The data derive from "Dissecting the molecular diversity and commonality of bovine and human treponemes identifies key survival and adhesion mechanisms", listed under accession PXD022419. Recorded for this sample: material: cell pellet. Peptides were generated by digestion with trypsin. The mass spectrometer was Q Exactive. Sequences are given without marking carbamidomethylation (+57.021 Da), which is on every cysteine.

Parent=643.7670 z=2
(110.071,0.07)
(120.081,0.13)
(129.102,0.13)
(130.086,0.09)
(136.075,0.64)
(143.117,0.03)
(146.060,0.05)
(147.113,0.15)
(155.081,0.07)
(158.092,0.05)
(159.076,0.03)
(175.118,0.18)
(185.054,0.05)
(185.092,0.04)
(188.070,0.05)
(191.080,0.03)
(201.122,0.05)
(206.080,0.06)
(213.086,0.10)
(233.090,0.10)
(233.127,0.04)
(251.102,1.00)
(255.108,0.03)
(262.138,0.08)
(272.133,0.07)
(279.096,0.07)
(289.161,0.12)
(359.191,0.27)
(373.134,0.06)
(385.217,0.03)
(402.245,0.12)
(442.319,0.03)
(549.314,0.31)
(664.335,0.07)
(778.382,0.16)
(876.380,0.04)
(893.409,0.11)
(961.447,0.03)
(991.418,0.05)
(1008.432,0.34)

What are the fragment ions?
y1 (175.12), y2 (289.16), y3 (402.25), y4 (549.31), y5 (664.34), y6 (778.38), y7 (893.41), y8 (1008.43), b2 (279.10), y1-NH3 (158.09), y2-NH3 (272.13), y3-NH3 (385.22), y7-NH3 (876.38), y8-NH3 (991.42), a2 (251.10), imm(F) (120.08), imm(Y) (136.08)

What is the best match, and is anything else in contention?
DYDDNDFLNR
Match probability: 0.99